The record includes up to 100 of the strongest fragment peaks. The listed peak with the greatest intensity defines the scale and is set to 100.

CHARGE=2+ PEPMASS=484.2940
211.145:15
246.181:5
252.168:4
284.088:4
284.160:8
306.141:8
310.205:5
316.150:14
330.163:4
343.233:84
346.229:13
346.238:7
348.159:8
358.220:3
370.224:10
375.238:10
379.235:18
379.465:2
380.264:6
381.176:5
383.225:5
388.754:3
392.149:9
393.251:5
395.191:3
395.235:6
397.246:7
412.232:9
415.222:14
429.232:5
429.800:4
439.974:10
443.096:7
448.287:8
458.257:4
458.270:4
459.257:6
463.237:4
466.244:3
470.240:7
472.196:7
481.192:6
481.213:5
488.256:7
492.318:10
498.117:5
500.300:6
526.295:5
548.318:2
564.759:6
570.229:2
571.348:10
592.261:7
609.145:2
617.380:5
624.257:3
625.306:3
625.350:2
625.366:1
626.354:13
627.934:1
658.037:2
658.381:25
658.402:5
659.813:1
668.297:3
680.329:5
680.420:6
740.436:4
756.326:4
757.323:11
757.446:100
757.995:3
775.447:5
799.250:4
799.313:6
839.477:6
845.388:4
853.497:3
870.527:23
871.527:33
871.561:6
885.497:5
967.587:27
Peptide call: PLVSIDPVK
Confidence in the match: very strong
Modified residues: none
Molecular formula: C45H78N10O13
Calculated monoisotopic mass: 966.5750 Da
Share of listed intensity explained: 49%
Bonds covered: 7 of 8
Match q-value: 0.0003
Source protein: TonB-dependent outer membrane channel HutA (hutA, A0A0H3CA06)
Species: Caulobacter vibrioides
Neutral mass: 966.573 Da
Cleavage: one end was not made by the enzyme
Stretches of unproven order: V8-K9
Matched peaks: {"b(2)": 211.15, "y(2)": 246.18, "internal-SID": 316.15, "y(3)": 343.23, "y(7)-H2O 2+": 370.22, "b(4)-H2O": 379.24, "b(4)": 397.25, "internal-VSID": 415.22, "y(4)": 458.26, "b(5)-H2O": 492.32, "y(5)": 571.35, "b(6)": 625.35, "y(6)": 658.38, "y(7)": 757.45, "y(8)-NH3": 853.50, "y(8)": 870.53, "prec": 967.59}

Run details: Taxon: Caulobacter vibrioides NA1000. Recorded for this sample: strain: NA1000; material: whole cells. Proteins were subjected to digestion with trypsin. Instrument used: timsTOF Pro.